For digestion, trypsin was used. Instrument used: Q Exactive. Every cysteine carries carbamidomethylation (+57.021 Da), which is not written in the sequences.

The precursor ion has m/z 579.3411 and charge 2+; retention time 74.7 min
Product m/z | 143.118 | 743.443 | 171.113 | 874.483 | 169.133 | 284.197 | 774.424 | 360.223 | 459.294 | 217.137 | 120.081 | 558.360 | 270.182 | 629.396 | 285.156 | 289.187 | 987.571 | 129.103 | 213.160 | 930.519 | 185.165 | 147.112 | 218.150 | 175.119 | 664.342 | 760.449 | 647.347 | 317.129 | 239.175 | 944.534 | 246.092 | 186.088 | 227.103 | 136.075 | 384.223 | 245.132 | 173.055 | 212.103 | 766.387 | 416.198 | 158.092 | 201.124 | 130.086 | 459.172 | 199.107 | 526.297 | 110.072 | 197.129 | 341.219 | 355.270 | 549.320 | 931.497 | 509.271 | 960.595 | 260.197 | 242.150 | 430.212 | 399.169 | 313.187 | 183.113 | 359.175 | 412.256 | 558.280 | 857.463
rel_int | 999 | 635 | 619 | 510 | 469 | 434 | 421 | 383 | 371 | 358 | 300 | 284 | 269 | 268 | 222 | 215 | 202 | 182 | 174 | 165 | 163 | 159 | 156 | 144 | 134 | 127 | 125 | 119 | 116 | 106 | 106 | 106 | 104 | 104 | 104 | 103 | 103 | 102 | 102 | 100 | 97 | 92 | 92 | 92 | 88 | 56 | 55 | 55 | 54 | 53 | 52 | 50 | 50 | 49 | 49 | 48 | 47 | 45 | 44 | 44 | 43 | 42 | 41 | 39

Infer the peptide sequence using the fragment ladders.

The neutral mass is 1156.668 Da for the 2+ precursor at m/z 579.3411.

The y ions, taken from the C-terminus, build up from water plus a proton (19.018):
y1 147.112: +128.094 = K
y2 218.150: +71.038 = A
y3 289.187: +71.037 = A
y4 360.223: +71.036 = A
y5 459.294: +99.071 = V
y6 558.360: +99.066 = V
y7 629.396: +71.036 = A
y8 743.443: +114.047 = N
y9 874.483: +131.040 = M
y10 987.571: +113.088 = L/I
Mass difference, last y ion to MH+: 170.10 = a gap that fits A + V, or G + L/I (order open)

b series, N-terminal residue first, counted from a proton (1.007):
b2 171.113: +170.106 = a gap that fits A + V, or G + L/I (order open)
b3 284.197: +113.084 = L/I

That gives <gap 170.106>LMNAVVAAAK; these steps do not settle the rest. Read L as L or I.

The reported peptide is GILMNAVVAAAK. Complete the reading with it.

170.106 = GI (calculated 170.106)
The peptide's calculated mass is 1156.664 Da.

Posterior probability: 99%
Peak assignments: 147.112 y1 | 218.150 y2 | 289.187 y3 | 360.223 y4 | 459.294 y5 | 558.360 y6 | 629.396 y7 | 743.443 y8 | 874.483 y9 | 987.571 y10 | 171.113 b2 | 284.197 b3 | 129.103 y1-H2O | 130.086 y1-NH3 | 201.124 y2-NH3 | 857.463 y9-NH3 | 143.118 a2 | 158.092 int. NA-CO | 186.088 int. NA | 217.137 int. LM-CO | 242.150 int. VAA | 245.132 int. LM | 246.092 int. MN | 270.182 int. AVV | 285.156 int. NAV | 313.187 int. VAAA | 317.129 int. MNA | 341.219 int. AVVA | 359.175 int. LMN | 384.223 int. NAVV | 416.198 int. MNAV | 430.212 int. LMNA